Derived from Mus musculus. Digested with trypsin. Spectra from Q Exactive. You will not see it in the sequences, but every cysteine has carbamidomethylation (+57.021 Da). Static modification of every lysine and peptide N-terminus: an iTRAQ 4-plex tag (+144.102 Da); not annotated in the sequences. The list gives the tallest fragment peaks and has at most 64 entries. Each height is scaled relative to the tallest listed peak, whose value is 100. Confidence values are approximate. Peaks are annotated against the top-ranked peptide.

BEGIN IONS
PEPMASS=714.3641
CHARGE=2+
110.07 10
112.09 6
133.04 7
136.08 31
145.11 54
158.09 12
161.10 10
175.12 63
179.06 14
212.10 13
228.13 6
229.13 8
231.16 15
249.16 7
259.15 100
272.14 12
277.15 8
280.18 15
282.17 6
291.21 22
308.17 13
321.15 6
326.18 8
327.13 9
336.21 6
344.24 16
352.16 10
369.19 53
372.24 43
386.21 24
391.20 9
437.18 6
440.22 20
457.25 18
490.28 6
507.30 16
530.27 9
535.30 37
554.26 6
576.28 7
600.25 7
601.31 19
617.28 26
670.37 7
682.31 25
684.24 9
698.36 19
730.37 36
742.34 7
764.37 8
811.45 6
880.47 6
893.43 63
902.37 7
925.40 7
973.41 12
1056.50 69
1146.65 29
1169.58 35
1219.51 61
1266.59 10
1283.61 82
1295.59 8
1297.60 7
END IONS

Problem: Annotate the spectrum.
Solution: 175.12 (y(1) +R), 386.21 (y(3) +PN), 457.25 (y(4) +A), 617.28 (y(5) +C), 730.37 (y(6) +L), 893.43 (y(7) +Y), 1056.50 (y(8) +Y), 1169.58 (y(9) +I), 259.15 (b(1) +N), 372.24 (b(2) +I), 535.30 (b(3) +Y), 698.36 (b(4) +Y), 811.45 (b(5) +L), 158.09 (y(1)-NH3), 272.14 (y(2)-NH3), 369.19 (y(3)-NH3), 440.22 (y(4)-NH3), 600.25 (y(5)-NH3), 231.16 (a(1)), 344.24 (a(2)), 507.30 (a(3)), 670.37 (a(4)), 212.10 (int(PN)), 249.16 (int(IY-CO)), 277.15 (int(IY)), 327.13 (int(YY)), 437.18 (int(YLC)), 112.09 (immonium R-NH3), 133.04 (immonium C(cam)), 136.08 (immonium Y), 145.11 (tag ion)

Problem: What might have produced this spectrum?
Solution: {"NIYYLCAPNR": 0.99}

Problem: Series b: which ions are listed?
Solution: b1, b2, b3, b4 and b5.

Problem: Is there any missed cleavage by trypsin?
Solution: There are none.

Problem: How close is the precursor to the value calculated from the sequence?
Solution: theoretical_mz=714.3647; error=-0.9 ppm.